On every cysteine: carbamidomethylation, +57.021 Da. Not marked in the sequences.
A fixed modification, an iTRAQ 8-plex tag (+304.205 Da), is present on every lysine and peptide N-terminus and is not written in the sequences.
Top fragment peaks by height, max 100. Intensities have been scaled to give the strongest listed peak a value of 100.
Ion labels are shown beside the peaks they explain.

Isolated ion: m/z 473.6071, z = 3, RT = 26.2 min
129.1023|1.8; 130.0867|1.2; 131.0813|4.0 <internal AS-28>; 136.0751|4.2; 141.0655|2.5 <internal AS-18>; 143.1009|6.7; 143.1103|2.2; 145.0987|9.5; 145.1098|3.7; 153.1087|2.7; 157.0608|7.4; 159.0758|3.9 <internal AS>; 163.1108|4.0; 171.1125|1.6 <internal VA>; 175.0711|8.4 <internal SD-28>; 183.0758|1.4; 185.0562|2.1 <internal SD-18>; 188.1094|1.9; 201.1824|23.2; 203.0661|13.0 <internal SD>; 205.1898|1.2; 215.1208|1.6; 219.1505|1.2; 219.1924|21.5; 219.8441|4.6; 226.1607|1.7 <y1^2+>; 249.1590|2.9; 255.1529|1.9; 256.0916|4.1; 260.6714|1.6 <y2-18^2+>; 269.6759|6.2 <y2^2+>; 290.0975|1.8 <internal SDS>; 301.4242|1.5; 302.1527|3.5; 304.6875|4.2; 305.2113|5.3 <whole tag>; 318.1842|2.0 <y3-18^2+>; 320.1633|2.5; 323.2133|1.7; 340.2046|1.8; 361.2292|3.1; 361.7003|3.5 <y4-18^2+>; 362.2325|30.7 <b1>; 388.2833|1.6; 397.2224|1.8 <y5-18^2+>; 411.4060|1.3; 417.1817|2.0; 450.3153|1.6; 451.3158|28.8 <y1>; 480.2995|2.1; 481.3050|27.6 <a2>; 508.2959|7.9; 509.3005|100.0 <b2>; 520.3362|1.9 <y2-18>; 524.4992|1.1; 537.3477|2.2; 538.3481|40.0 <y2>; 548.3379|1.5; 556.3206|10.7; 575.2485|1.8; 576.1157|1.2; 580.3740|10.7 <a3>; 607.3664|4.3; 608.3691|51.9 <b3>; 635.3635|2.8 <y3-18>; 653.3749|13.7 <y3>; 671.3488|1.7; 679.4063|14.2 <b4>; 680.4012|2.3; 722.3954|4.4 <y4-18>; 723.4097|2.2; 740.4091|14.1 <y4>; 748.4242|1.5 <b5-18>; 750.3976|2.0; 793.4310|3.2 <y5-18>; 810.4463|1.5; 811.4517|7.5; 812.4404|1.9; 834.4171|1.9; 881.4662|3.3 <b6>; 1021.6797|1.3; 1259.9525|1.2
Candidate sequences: {"GFVASDSK": "99%"}
PTMs: only the fixed ones
Chemical formula: C49[13C]14H103N15[15N]2O19
Precursor mass error: -2.2 ppm
Intensity explained: 68%
Bond coverage: 7 of 7
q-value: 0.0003
Neutral mass: 1417.799 Da
Order not shown by the fragments: none

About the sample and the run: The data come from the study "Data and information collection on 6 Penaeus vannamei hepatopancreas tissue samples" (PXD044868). Sample from Penaeus vannamei. Conditions of this sample: material: hepatopancreas; treatment: white spot syndrome virus infection; time: 12 h post infection. The protein sample was treated with trypsin for digestion. The mass spectrometer used for acquisition was Q Exactive HF.